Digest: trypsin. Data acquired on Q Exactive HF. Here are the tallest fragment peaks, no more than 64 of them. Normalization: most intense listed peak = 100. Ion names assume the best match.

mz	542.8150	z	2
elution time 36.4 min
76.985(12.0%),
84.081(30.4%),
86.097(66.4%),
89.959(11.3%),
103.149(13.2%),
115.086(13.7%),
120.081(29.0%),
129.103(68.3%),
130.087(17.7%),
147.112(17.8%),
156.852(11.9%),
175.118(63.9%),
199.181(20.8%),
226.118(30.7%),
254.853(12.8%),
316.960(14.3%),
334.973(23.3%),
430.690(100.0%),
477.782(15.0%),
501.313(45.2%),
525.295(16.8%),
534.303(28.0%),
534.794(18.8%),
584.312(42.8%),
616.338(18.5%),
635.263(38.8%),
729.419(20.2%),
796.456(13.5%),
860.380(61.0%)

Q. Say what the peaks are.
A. y1 at 175.118 | y4 at 501.313 | y5 at 616.338 | y6 at 729.419 | b5 at 584.312 | b7 at 796.456 | precursor-17^2 at 534.303 | immonium L/I at 86.097

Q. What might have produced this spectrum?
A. AQRLDVINR [99%]

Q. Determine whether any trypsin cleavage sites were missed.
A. The count is 1, after R3.